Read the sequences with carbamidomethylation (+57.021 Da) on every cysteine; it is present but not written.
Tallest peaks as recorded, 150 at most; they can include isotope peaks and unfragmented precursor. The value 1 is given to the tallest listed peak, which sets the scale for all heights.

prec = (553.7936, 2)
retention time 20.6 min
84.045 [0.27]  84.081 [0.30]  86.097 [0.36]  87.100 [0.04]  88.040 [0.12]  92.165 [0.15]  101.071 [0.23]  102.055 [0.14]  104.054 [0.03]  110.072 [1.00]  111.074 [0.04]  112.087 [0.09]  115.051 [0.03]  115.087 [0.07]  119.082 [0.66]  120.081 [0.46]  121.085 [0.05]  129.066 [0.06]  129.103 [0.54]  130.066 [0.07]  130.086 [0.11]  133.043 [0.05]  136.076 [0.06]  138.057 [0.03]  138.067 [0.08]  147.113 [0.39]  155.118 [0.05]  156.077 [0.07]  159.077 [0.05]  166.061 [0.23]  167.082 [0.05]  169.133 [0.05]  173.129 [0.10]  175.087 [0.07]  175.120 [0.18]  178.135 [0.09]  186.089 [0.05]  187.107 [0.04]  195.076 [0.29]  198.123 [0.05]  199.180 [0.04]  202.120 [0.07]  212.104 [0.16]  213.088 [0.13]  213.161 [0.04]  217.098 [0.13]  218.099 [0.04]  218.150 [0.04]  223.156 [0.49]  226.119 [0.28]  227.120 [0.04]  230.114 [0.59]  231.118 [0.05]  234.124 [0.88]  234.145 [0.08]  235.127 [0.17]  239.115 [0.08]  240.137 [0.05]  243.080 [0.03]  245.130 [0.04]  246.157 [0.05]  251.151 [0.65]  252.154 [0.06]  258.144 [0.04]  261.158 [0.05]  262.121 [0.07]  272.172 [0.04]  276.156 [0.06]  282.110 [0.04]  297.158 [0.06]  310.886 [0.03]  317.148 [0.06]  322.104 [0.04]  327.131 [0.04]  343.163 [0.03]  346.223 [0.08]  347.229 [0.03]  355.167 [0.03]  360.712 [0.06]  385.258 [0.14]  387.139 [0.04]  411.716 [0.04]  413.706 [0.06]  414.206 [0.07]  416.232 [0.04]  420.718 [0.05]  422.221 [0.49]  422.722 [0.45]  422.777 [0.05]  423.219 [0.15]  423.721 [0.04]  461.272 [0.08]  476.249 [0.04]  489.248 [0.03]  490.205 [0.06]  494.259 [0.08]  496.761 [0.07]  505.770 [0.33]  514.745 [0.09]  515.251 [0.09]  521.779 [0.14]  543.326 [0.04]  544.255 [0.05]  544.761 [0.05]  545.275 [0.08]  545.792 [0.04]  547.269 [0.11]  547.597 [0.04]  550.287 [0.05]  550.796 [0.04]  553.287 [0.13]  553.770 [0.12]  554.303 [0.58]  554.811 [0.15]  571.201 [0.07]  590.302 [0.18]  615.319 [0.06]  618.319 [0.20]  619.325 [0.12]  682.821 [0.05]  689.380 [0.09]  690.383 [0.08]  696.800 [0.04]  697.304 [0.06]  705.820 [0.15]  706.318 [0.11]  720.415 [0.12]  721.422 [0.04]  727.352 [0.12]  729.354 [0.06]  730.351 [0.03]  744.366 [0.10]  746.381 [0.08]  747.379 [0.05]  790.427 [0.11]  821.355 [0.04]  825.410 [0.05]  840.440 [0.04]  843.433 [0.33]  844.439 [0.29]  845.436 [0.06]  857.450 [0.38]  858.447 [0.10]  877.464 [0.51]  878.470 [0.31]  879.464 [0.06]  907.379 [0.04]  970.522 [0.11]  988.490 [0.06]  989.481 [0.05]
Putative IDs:
1. TQSTVENLSK	0.99
PTMs: none
Formula: C45H79N13O19
Monoisotopic mass: 1105.5615 Da
Share of listed intensity explained: 24%
Cleavages seen: 6 of 9
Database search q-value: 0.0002
Order taken from the database: T1-Q2, V5-E6, N7-L8
Assigned peaks: 147.113 = y(1), 234.145 = y(2), 461.272 = y(4), 689.380 = y(6), 790.427 = y(7), 877.464 = y(8), 230.114 = b(2), 317.148 = b(3), 129.103 = y(1)-18, 130.086 = y(1)-17, 988.490 = y(9)-17, 494.259 = y(9)-18^2, 212.104 = b(2)-18, 213.088 = b(2)-17, 202.120 = a(2), 545.275 = prec-17^2, 84.045 = immonium E-18, 84.081 = immonium K-17, 86.097 = immonium L/I, 101.071 = immonium Q, 102.055 = immonium E, 87.100 = immonium L/I 13C, 231.118 = b(2) 13C, 690.383 = y(6) 13C, 878.470 = y(8) 13C

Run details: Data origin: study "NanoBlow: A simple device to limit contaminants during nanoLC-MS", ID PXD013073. The specimen is from Mus musculus. Recorded for this sample: material: brain tryptic digest; dose: 100 ng peptide injected. Protein digestion was performed with trypsin. These are HCD spectra acquired on Q Exactive.